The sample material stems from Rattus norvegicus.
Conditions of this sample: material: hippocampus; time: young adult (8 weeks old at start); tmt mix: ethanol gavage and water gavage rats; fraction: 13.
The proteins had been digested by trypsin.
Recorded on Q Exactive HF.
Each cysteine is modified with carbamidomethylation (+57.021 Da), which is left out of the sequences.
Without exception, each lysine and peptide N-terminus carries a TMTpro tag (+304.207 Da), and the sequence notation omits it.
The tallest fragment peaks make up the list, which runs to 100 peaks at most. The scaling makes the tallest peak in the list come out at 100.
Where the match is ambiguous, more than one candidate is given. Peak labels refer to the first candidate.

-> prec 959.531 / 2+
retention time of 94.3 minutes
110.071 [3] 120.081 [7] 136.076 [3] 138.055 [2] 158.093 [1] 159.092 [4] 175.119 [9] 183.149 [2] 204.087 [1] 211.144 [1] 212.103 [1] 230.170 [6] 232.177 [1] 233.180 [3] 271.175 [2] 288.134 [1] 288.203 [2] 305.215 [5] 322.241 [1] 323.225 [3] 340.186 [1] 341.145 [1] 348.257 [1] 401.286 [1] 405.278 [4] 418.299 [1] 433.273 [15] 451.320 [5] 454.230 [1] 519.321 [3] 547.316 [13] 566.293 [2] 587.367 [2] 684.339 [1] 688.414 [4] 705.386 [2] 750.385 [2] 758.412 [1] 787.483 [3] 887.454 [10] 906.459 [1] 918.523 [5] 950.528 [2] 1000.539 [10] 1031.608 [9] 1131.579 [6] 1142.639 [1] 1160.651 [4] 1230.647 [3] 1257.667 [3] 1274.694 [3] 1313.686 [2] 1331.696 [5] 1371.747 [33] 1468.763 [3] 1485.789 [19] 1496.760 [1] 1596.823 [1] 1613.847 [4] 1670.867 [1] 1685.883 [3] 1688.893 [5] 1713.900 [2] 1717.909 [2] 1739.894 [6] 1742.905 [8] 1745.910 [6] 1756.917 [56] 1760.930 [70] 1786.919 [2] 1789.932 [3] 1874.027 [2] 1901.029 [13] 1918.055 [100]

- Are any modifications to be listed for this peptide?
  No, there is none to report.

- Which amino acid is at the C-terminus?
  R, arginine.

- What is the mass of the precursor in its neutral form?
  It is 1917.047 Da, since (m/z − 1.00728) × 2 gives that value.

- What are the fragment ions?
  175.12  y1
288.20  y2
401.29  y3
587.37  y4
688.41  y5
787.48  y6
918.52  y7
1031.61  y8
1160.65  y9
1274.69  y10
1371.75  y11
1485.79  y12
433.27  b1
547.32  b2
758.41  b4
887.45  b5
1000.54  b6
1131.58  b7
1230.65  b8
1331.70  b9
158.09  y1-NH3
271.18  y2-NH3
1142.64  y9-H2O
1257.67  y10-NH3
1468.76  y12-NH3
1313.69  b9-H2O
405.28  a1
519.32  a2
950.53  precursor-H2O^2
1918.06  precursor
341.15  PNE internal
454.23  PNEL internal
684.34  PNELMV internal
159.09  W immonium
305.22  cleaved tag

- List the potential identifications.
  1. QNPNELMVTWILR: 99%

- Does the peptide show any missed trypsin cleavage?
  No, none.

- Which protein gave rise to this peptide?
  Friend virus susceptibility 1 (Fv1, F1LMA5), residues 32 to 44; number of other genes with the same peptide: 1.

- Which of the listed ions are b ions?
  b1, b2, b4, b5, b6, b7, b8 and b9.